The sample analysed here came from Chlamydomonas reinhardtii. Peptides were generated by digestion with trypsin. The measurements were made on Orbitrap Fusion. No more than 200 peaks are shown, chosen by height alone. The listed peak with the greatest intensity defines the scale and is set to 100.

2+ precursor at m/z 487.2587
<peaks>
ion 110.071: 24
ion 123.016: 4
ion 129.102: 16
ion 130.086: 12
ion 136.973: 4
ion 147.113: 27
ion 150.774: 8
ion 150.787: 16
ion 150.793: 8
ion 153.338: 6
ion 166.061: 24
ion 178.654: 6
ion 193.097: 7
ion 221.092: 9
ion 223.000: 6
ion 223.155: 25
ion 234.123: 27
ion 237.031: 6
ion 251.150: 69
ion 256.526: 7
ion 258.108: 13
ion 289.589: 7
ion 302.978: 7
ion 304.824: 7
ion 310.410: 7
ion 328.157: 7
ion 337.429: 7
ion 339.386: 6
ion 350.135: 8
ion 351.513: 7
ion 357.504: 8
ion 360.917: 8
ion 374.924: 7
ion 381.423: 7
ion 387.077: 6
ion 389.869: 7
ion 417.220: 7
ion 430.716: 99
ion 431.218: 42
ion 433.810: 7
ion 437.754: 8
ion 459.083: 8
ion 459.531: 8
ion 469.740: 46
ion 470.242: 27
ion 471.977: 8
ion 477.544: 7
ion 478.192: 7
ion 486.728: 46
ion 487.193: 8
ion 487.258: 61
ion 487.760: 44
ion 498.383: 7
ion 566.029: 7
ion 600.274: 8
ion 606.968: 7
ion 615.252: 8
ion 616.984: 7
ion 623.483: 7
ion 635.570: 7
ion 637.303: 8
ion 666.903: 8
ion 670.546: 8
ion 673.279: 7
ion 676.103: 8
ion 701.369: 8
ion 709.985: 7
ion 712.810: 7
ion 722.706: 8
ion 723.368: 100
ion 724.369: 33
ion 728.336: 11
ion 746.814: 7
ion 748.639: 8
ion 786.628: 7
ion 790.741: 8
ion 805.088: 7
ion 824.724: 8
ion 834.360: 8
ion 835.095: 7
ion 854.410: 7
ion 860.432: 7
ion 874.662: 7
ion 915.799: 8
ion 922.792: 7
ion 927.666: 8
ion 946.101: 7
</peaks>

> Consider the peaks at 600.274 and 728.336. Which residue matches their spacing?
The gap comes to 128.062. The residue that fits is glutamine (Q), residue mass 128.059.

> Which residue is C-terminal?
K = lysine.

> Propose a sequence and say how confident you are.
LHGYEQVK
Confidence: 0.98

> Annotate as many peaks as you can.
723.368 is y6; 430.716 is y7++; 251.150 is b2; 487.258 is p++; 487.760 is p++ iso1; 431.218 is y7++ iso1; 724.369 is y6 iso1; 147.113 is y1; 223.155 is a2; 110.071 is imm(H); 129.102 is y1-H2O; 130.086 is y1-NH3; 728.336 is b6; 350.135 is int(GYE); 487.193 is int(HGYE); 600.274 is b5; 478.192 is int(GYEQ); 860.432 is y7